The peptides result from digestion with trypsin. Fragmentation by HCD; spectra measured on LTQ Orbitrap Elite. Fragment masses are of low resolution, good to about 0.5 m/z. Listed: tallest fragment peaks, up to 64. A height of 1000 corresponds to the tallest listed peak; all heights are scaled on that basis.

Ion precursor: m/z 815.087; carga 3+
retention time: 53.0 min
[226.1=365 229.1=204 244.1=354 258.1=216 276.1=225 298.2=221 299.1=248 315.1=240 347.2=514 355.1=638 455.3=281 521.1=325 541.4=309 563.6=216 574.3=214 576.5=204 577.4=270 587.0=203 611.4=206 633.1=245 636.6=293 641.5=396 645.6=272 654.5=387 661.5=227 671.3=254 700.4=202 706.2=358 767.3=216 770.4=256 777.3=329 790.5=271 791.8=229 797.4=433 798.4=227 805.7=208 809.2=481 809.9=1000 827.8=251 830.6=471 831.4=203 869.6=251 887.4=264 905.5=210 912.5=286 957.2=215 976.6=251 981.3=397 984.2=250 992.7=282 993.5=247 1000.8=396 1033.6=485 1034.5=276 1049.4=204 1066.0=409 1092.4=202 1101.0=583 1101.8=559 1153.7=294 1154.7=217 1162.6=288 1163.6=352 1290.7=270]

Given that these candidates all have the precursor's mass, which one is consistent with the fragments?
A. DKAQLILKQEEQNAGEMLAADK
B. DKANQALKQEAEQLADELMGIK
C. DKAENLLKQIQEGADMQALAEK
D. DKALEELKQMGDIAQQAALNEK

Best fit: C
Compare the matched b and y ions: 12 for A, 7 for B, 27 for C and 6 for D.

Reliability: 0.99
Identified fragments:
* 226.1 = b2-H2O
* 244.1 = b2
* 276.1 = y2
* 298.2 = b3-NH3
* 315.1 = b3
* 347.2 = y3
* 521.1 = b9^2+
* 577.4 = b10^2+
* 641.5 = b11^2+
* 671.3 = b6
* 706.2 = b12^2+
* 767.3 = b7-NH3
* 770.4 = b14^2+
* 790.5 = y7
* 809.2 = precursor-H2O^3+
* 827.8 = b15^2+
* 830.6 = y15^2+
* 887.4 = y8-H2O or y16^2+
* 905.5 = y8
* 912.5 = b8
* 957.2 = b17^2+
* 976.6 = y9
* 992.7 = b18^2+
* 1000.8 = y18^2+
* 1033.6 = y10
* 1034.5 = y10 isotope
* 1049.4 = b19^2+
* 1101.0 = y20^2+
* 1153.7 = b10
* 1154.7 = b10 isotope
* 1162.6 = y11
* 1290.7 = y12